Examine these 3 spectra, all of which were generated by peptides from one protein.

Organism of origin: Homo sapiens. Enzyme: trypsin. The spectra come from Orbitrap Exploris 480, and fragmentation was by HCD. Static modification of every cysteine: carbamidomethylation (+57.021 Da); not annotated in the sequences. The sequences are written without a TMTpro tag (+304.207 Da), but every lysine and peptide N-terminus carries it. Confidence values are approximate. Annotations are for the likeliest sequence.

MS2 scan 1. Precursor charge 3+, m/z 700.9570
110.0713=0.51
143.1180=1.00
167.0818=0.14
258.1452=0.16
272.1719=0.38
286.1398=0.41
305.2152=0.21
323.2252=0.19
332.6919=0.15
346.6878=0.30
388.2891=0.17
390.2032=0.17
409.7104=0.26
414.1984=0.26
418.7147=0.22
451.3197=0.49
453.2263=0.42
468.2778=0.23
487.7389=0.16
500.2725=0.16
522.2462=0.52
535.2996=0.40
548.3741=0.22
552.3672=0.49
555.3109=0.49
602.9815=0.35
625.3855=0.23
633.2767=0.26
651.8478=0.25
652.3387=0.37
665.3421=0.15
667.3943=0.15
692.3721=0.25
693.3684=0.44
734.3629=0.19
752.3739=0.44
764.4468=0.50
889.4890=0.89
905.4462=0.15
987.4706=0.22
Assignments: {"451.3197": "y1", "552.3672": "y2", "667.3943": "y3", "764.4468": "y4", "468.2778": "b1", "555.3109": "b2", "692.3721": "b3", "346.6878": "b3++", "390.2032": "b4++", "418.7147": "b5++", "409.7104": "b5-H2O++", "905.4462": "b6-H3PO4", "453.2263": "b6-H3PO4++", "110.0713": "imm H", "305.2152": "intact tag"}
Ranked matches:
* YSHSGS(ph)S(ph)S(ph)PDTK | 0.90
* YSHS(ph)GSS(ph)S(ph)PDTK | 0.05
Positional isomers that this scan does not fully resolve.

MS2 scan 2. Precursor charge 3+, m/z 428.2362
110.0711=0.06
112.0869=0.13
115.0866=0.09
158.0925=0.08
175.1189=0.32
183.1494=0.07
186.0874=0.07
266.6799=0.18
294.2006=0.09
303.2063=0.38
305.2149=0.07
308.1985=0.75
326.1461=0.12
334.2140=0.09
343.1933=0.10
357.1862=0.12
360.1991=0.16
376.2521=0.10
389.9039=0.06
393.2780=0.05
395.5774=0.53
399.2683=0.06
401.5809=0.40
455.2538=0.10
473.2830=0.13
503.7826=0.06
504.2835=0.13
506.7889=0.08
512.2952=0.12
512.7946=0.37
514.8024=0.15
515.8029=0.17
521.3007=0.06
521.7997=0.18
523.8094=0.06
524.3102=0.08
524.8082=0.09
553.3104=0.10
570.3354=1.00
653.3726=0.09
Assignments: {"175.1189": "y1", "360.1991": "y3", "473.2830": "y4", "570.3354": "y5", "376.2521": "b1", "266.6799": "b2++", "357.1862": "b3++", "158.0925": "y1-NH3", "553.3104": "y5-NH3", "653.3726": "y6-H3PO4", "308.1985": "b3-H3PO4++", "395.5774": "prec-H3PO4+++", "186.0874": "GQ internal", "112.0869": "imm R-NH3", "305.2149": "intact tag"}
Ranked matches:
* ART(ph)PLGQR | 0.99

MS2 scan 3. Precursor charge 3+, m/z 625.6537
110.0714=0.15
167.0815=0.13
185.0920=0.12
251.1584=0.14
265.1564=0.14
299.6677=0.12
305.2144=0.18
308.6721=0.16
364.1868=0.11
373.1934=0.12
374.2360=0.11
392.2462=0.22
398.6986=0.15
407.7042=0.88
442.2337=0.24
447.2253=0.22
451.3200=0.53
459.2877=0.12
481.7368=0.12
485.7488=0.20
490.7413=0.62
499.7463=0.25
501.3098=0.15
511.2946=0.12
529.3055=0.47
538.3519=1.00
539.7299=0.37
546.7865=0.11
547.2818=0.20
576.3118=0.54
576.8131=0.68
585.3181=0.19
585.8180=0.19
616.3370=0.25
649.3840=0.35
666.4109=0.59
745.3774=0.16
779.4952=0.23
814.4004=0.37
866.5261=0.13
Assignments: {"451.3200": "y1", "538.3519": "y2", "666.4109": "y3", "779.4952": "y4", "866.5261": "y5", "392.2462": "b1", "529.3055": "b2", "265.1564": "b2++", "616.3370": "b3", "308.6721": "b3++", "745.3774": "b4", "373.1934": "b4++", "649.3840": "y3-NH3", "511.2946": "b2-H2O", "299.6677": "b3-H2O++", "364.1868": "b4-H2O++", "814.4004": "b5-H3PO4", "407.7042": "b5-H3PO4++", "499.7463": "b7-H3PO4++", "539.7299": "b7-H2O++", "501.3098": "a2", "167.0815": "PS-H2O internal", "185.0920": "PS internal", "110.0714": "imm H", "305.2144": "intact tag"}
Ranked matches:
* SHSES(ph)PSLQSK | 0.99

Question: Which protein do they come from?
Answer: Serine/arginine repetitive matrix protein 2 (SRRM2, Q9UQ35).